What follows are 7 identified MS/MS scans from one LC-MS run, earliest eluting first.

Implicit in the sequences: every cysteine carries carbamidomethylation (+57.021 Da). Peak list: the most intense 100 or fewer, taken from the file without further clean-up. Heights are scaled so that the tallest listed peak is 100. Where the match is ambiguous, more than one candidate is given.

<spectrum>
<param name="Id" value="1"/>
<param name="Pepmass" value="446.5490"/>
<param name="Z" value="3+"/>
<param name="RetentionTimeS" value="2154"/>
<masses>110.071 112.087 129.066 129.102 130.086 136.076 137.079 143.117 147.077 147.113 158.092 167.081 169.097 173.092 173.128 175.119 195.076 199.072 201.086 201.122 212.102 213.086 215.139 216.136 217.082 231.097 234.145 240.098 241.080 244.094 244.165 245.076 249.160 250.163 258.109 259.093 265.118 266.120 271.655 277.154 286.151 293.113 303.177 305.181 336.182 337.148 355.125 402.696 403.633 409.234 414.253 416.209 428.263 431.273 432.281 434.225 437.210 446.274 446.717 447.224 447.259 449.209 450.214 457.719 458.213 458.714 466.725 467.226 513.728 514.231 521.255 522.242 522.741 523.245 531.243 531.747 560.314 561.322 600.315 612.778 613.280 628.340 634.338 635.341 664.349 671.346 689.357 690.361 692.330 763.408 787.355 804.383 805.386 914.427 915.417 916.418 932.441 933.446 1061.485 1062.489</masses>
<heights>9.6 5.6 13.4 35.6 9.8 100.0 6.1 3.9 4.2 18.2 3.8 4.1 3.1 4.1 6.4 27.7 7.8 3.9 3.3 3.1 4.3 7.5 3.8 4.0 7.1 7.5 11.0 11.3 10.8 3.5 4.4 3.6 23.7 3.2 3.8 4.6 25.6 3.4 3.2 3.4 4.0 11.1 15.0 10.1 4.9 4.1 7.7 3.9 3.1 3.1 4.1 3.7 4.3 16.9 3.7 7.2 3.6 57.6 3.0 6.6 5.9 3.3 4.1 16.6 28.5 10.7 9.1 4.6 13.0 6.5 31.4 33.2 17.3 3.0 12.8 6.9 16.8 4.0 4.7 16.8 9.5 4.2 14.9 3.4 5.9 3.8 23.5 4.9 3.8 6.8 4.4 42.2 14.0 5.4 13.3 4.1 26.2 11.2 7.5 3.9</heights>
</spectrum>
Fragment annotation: y1+ 175.119 | y2+ 303.177 | y3+ 431.273 | y4+ 560.314 | y5+ 689.357 | y6+ 804.383 | y6++ 402.696 | y7+ 932.441 | y7++ 466.725 | y8+ 1061.485 | y8++ 531.243 | y9++ 612.778 | b2+ 277.154 | y1-NH3+ 158.092 | y2-NH3+ 286.151 | y4-H2O++ 271.655 | y5-H2O+ 671.346 | y6-NH3+ 787.355 | y7-H2O+ 914.427 | y7-NH3+ 915.417 | y7-H2O++ 457.719 | y7-NH3++ 458.213 | y8-H2O++ 522.242 | a2+ 249.160 | int. DE-CO 217.082 | int. EQ-H2O 240.098 | int. QD 244.094 | int. DE 245.076 | int. EQ 258.109 | int. YE-CO 265.118 | int. YE 293.113 | R-NH3 immonium 112.087 | Y immonium 136.076 | Y immonium M+1 137.079 | a2+ M+1 250.163 | int. YE-CO M+1 266.120 | y7-NH3++ M+1 458.714 | y7++ M+1 467.226 | y8-H2O++ M+1 522.741 | y8-H2O++ M+2 523.245 | y8++ M+1 531.747 | y4+ M+1 561.322 | y9++ M+1 613.280 | y5+ M+1 690.361 | y6+ M+1 805.386 | y7-NH3+ M+1 916.418 | y7+ M+1 933.446 | y8+ M+1 1062.489
Assignment: IYEQDEEKQR
Confidence in the match: very high, 99%
Probably mixed in: EELSEASK, 2+, precursor 446.72. Ions: y1+ 147.113 | y2+ 234.145 | b2+ 259.093 | y3+ 305.181 | y4+ 434.225 | y5+ 521.255 | y6+ 634.338

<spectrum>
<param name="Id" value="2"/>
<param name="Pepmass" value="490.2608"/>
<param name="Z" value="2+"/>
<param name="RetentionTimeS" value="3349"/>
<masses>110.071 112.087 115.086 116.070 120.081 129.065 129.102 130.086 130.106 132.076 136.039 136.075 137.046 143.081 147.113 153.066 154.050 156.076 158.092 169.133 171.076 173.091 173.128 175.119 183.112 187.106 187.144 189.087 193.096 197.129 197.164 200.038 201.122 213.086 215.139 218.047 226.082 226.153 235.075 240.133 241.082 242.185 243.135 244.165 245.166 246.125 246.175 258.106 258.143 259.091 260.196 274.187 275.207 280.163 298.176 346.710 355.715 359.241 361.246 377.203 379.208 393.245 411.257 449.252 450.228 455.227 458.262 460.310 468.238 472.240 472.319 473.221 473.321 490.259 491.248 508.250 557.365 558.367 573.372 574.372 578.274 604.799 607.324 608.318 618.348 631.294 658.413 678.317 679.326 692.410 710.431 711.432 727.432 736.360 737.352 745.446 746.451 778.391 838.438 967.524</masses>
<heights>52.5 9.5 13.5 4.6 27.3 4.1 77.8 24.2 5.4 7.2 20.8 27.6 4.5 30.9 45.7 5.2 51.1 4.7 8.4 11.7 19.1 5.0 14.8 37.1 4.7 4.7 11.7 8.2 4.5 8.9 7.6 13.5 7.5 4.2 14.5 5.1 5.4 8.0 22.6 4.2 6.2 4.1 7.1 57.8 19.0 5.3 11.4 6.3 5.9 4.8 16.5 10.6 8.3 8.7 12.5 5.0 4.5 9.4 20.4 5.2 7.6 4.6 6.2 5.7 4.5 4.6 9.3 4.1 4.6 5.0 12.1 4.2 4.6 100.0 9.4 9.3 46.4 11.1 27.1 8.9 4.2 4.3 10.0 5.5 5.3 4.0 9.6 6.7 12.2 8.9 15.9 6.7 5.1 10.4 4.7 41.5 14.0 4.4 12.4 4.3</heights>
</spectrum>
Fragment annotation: y1+ 147.113 | y2+ 260.196 | y3+ 361.246 | y4+ 460.310 | y5+ 557.365 | y6+ 658.413 | y7+ 745.446 | b2+ 235.075 | y1-H2O+ 129.102 | y1-NH3+ 130.086 | y2-H2O+ 242.185 | y7-H2O+ 727.432 | b2-CH4SO+ 171.076 | precursor-CH4SO++ 458.262 | precursor++ 490.259 | int. TPV-H2O 280.163 | int. TPV 298.176 | int. PVTL 411.257 | y1-H2O+ M+1 130.106 | y5+ M+1 558.367 | y7+ M+1 746.451
Assignment: SM[+15.9949]STPVTLK
Confidence in the match: very high, 99%

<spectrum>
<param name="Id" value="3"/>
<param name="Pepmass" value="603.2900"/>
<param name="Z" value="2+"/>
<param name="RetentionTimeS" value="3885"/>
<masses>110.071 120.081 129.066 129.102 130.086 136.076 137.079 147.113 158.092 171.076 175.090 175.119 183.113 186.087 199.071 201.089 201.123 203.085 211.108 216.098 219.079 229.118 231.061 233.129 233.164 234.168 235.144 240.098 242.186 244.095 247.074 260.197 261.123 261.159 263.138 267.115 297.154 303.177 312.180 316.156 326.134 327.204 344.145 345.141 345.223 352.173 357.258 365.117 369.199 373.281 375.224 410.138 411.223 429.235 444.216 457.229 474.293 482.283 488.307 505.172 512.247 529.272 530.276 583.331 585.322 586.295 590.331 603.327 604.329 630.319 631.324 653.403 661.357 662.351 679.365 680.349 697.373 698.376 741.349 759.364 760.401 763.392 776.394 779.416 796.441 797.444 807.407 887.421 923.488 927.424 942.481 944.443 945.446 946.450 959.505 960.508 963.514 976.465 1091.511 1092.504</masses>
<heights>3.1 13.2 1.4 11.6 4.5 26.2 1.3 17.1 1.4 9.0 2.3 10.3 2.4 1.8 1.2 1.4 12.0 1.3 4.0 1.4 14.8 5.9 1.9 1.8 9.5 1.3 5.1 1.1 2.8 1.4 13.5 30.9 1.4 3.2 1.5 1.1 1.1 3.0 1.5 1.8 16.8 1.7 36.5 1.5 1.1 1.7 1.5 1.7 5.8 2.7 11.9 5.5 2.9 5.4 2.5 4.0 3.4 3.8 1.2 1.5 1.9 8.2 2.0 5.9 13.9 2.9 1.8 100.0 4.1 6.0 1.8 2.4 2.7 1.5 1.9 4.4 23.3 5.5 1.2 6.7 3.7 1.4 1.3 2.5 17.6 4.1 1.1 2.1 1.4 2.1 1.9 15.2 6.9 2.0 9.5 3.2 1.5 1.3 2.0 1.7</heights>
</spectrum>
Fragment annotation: y1+ 175.119 | y2+ 312.180 | y3+ 369.199 | y4+ 482.283 | y5+ 583.331 | y6+ 697.373 | y7+ 796.441 | y8+ 959.505 | b2+ 247.074 | b3+ 410.138 | y1-NH3+ 158.092 | y3-NH3+ 352.173 | y6-H2O+ 679.365 | y6-NH3+ 680.349 | y7-NH3+ 779.416 | y8-NH3+ 942.481 | a2+ 219.079 | H immonium 110.071 | Y immonium 136.076 | Y immonium M+1 137.079 | y6+ M+1 698.376 | y7+ M+1 797.444 | y8+ M+1 960.508
Assignment: DMYVNTIGHR
Confidence in the match: very high, 99%

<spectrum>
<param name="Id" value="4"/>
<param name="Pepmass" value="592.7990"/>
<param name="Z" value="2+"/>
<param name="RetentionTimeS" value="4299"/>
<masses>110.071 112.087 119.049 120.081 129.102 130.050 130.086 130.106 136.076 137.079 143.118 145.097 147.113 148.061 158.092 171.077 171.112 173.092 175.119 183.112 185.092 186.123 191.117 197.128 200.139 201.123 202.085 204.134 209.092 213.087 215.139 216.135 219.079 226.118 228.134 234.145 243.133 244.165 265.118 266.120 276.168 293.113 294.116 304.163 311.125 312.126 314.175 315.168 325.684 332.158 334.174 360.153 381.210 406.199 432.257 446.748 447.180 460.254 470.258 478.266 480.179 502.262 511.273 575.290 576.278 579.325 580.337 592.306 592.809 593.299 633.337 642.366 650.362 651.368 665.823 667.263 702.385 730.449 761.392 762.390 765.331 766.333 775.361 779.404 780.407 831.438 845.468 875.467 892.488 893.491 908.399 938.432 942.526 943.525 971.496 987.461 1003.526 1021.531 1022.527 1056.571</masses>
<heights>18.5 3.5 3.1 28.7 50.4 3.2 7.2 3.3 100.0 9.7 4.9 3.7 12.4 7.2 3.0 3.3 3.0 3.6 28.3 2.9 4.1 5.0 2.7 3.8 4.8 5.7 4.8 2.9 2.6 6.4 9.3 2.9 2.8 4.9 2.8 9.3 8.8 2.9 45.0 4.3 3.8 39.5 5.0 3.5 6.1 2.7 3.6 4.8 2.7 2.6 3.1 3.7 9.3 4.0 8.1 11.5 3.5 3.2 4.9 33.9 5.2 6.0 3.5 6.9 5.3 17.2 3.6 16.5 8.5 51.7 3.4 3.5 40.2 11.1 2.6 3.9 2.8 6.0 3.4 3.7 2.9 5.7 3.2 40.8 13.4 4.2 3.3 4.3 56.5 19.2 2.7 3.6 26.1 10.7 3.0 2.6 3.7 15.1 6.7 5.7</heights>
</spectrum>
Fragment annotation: y1+ 175.119 | y2+ 304.163 | y3+ 432.257 | y4+ 579.325 | y5+ 650.362 | y5++ 325.684 | y6+ 779.404 | y7+ 892.488 | y7++ 446.748 | y8+ 1021.531 | y8++ 511.273 | b2+ 293.113 | b3+ 406.199 | y1-NH3+ 158.092 | y5-NH3+ 633.337 | y6-H2O+ 761.392 | y7-NH3+ 875.467 | y8-H2O+ 1003.526 | y8-H2O++ 502.262 | a2+ 265.118 | int. EL-CO 215.139 | int. EL 243.133 | int. FK 276.168 | R-NH3 immonium 112.087 | F immonium 120.081 | Y immonium 136.076 | Y immonium M+1 137.079 | a2+ M+1 266.120 | b2+ M+1 294.116 | y5+ M+1 651.368 | y6+ M+1 780.407 | y7+ M+1 893.491 | y8+ M+1 1022.527
Assignment: YELEAFKER
Confidence in the match: very high, 99%

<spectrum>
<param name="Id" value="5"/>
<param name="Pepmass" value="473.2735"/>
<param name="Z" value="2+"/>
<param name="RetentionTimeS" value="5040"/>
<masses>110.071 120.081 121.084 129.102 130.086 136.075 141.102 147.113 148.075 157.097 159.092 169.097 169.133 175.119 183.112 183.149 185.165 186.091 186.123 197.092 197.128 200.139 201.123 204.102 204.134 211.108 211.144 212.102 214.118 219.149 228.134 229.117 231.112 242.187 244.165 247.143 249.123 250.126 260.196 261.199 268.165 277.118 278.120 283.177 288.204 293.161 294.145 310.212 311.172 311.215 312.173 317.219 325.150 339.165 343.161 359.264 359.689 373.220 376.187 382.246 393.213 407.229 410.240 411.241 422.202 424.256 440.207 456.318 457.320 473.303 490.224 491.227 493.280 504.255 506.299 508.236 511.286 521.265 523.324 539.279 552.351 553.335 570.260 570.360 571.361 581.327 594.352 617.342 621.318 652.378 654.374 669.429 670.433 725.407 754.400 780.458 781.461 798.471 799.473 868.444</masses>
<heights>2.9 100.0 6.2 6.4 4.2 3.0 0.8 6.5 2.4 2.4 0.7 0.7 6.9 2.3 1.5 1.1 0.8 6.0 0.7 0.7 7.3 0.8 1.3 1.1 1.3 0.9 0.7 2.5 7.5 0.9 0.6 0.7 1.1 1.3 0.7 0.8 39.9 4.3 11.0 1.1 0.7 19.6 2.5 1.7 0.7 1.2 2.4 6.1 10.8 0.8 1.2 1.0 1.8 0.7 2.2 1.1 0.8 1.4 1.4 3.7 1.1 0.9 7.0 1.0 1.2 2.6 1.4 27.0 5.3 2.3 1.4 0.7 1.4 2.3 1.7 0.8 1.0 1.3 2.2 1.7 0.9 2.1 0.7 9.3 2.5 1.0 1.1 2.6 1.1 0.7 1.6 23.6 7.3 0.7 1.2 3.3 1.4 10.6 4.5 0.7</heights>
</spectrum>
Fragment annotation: y1+ 147.113 | y2+ 260.196 | y3+ 359.264 | y4+ 456.318 | y5+ 570.360 | y6+ 669.429 | y7+ 798.471 | b2+ 277.118 | b3+ 376.187 | b4+ 490.224 | y1-H2O+ 129.102 | y1-NH3+ 130.086 | y2-H2O+ 242.187 | y5-NH3+ 553.335 | y7-H2O+ 780.458 | b5-NH3+ 570.260 | a2+ 249.123 | int. PV-CO 169.133 | int. VN-CO 186.123 | int. PV 197.128 | int. EV-CO 201.123 | int. EV-H2O 211.108 | int. NP 212.102 | int. VN 214.118 | int. EV 229.117 | int. PVL 310.212 | int. VNP 311.172 | int. EVN-H2O 325.150 | int. EVN 343.161 | int. VNPV 410.240 | int. NPVL 424.256 | F immonium 120.081 | F immonium M+1 121.084 | a2+ M+1 250.126 | y2+ M+1 261.199 | b2+ M+1 278.120 | int. PVL M+1 311.215 | int. VNP M+1 312.173 | int. VNPV M+1 411.241 | y4+ M+1 457.320 | b4+ M+1 491.227 | y5+ M+1 571.361 | y6+ M+1 670.433 | y7-H2O+ M+1 781.461 | y7+ M+1 799.473
Assignment: FEVNPVLK
Confidence in the match: very high, 99%

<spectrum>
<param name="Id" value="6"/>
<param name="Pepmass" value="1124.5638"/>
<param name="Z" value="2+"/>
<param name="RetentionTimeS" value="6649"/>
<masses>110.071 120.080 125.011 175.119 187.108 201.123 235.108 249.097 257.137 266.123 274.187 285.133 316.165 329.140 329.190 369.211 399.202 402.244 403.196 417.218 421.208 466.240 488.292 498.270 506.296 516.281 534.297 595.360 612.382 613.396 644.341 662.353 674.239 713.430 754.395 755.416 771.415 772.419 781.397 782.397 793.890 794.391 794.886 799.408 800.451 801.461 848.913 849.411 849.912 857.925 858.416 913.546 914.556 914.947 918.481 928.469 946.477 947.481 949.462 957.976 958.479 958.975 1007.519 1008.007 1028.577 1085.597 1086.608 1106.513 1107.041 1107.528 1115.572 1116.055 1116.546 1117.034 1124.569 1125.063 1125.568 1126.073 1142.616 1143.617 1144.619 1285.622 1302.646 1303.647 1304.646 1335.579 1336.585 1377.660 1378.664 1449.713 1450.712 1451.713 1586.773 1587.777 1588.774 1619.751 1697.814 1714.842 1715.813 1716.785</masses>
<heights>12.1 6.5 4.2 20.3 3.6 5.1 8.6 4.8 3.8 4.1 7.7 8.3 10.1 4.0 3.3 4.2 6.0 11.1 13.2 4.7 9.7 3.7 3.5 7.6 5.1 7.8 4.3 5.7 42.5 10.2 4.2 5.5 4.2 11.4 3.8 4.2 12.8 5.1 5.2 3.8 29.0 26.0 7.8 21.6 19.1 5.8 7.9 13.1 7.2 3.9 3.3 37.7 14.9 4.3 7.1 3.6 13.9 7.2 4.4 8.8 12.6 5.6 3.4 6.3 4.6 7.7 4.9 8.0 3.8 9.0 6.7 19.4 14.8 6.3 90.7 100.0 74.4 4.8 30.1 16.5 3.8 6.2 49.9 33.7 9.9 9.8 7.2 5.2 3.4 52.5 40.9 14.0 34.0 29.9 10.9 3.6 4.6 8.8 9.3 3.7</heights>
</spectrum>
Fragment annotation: y1+ 175.119 | y2+ 274.187 | y3+ 402.244 | y5+ 612.382 | y6+ 713.430 | y8+ 913.546 | y9+ 1028.577 | y10+ 1085.597 | y11+ 1142.616 | y12+ 1302.646 | y13+ 1449.713 | y14+ 1586.773 | y14++ 793.890 | y15+ 1714.842 | y15++ 857.925 | y17++ 957.976 | y18++ 1007.519 | b2+ 235.108 | b4+ 421.208 | b5+ 534.297 | b6+ 662.353 | b7+ 799.408 | b8+ 946.477 | b9+ 1106.513 | b12+ 1335.579 | y5-NH3+ 595.360 | y12-NH3+ 1285.622 | y15-NH3+ 1697.814 | y15-H2O++ 848.913 | y15-NH3++ 849.411 | y17-NH3++ 949.462 | b3-H2O+ 316.165 | b4-H2O+ 403.196 | b5-H2O+ 516.281 | b6-H2O+ 644.341 | b7-H2O+ 781.397 | b8-H2O+ 928.469 | a5+ 506.296 | a7+ 771.415 | a8+ 918.481 | precursor-NH3++ 1116.055 | precursor++ 1124.569 | int. SV 187.108 | int. SL 201.123 | int. HF-CO 257.137 | int. QH 266.123 | int. HF 285.133 | int. SLQH 466.240 | H immonium 110.071 | F immonium 120.080 | a7+ M+1 772.419 | b7-H2O+ M+1 782.397 | y14++ M+1 794.391 | y14++ M+2 794.886 | y15-NH3++ M+1 849.912 | y8+ M+1 914.556 | b8+ M+1 947.481 | y17++ M+1 958.479 | y17++ M+2 958.975 | y10+ M+1 1086.608 | precursor++ M+1 1125.063 | precursor++ M+2 1125.568 | precursor++ M+3 1126.073 | y11+ M+1 1143.617 | y11+ M+2 1144.619 | y12+ M+1 1303.647 | y12+ M+2 1304.646 | b12+ M+1 1336.585 | y13+ M+1 1450.712 | y13+ M+2 1451.713 | y14+ M+1 1587.777 | y14+ M+2 1588.774
Assignment: FSVSLQHFCGGDLSTPIQVR
Confidence in the match: very high, 99%

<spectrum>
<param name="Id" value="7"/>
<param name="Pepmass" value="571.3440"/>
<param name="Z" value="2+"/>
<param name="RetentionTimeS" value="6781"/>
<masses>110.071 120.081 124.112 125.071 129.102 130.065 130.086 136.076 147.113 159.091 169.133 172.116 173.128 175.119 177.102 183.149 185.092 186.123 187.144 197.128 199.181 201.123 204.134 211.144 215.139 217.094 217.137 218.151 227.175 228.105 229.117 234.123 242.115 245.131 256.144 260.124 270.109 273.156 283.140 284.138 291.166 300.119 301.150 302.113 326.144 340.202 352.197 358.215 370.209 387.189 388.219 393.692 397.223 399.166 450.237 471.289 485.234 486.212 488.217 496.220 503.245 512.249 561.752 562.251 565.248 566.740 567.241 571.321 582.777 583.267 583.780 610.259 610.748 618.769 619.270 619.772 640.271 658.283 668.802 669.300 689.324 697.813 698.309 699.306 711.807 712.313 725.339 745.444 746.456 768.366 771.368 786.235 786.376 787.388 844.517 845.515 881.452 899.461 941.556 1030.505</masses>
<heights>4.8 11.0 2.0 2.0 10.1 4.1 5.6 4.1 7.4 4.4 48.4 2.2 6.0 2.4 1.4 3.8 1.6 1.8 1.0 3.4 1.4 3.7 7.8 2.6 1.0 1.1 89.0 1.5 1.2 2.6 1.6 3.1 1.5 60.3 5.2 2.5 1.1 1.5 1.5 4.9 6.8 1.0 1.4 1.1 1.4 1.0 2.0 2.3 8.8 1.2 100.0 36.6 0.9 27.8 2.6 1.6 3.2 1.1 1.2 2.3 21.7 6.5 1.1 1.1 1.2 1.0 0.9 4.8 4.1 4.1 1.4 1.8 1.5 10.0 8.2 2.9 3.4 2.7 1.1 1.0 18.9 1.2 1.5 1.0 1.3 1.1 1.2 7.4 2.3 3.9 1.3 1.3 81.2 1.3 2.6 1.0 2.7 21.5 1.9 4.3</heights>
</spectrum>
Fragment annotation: y1+ 147.113 | y7+ 745.444 | y8+ 844.517 | y9+ 941.556 | y9++ 471.289 | b2+ 201.123 | y1-H2O+ 129.102 | y1-NH3+ 130.086 | a2+ 173.128 | y8+ M+1 845.515
Assignment: SLPVSALDVLK
Confidence in the match: high, 90%
Probably mixed in: IMLPWDPSGK, 2+, precursor 572.30. Ions: y2+ 204.134 | b2+ 245.131 | y3+ 291.166 | b3+ 358.215 | y4+ 388.219 | y5+ 503.245 | y6+ 689.324 | y7+ 786.376 | y8+ 899.461 | y9+ 1030.505

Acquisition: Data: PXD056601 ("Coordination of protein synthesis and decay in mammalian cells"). Sample from Mus musculus. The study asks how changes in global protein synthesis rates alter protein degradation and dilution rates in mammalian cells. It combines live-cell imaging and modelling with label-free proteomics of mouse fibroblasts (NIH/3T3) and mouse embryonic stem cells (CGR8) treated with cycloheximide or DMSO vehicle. Peptides were produced with trypsin as the protease. The measurements used Orbitrap Exploris 480 as the mass spectrometer and HCD for fragmentation.